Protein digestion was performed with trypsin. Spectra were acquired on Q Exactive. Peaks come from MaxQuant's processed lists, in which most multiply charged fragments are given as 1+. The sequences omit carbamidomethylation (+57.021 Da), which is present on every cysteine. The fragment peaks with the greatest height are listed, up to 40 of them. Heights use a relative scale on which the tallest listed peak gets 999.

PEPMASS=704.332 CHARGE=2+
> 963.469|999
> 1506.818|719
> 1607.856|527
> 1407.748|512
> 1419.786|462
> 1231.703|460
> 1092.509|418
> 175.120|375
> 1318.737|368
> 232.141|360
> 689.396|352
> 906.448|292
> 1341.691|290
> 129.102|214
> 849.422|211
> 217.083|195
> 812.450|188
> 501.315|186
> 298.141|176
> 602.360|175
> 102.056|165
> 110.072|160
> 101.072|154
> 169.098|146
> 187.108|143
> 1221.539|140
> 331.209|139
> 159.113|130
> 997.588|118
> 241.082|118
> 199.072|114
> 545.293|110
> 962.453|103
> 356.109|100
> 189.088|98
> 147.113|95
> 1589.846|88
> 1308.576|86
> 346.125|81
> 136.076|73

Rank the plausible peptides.
1) VSEEGGCSTGLVGR (almost certain)

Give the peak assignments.
| m/z | ion |
|---|---|
| 175.120 | y1 |
| 232.141 | y2 |
| 331.209 | y3 |
| 501.315 | y5 |
| 602.360 | y6 |
| 689.396 | y7 |
| 849.422 | y8 |
| 906.448 | y9 |
| 963.469 | y10 |
| 1092.509 | y11 |
| 1221.539 | y12 |
| 1308.576 | y13 |
| 187.108 | b2 |
| 169.098 | b2-H2O |
| 298.141 | b3-H2O |
| 159.113 | a2 |
| 189.088 | ST internal |
| 199.072 | SE-H2O internal |
| 217.083 | SE internal |
| 346.125 | SEE internal |
| 102.056 | immonium E |

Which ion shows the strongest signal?
That's y10 at m/z 963.469, in other words the last 10 residues (GGCSTGLVGR), charge 1+.

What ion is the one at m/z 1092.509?
m/z 1092.509 is y11: the last 11 residues (EGGCSTGLVGR), charge 1+.

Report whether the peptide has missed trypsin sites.
The peptide contains none.

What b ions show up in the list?
b2.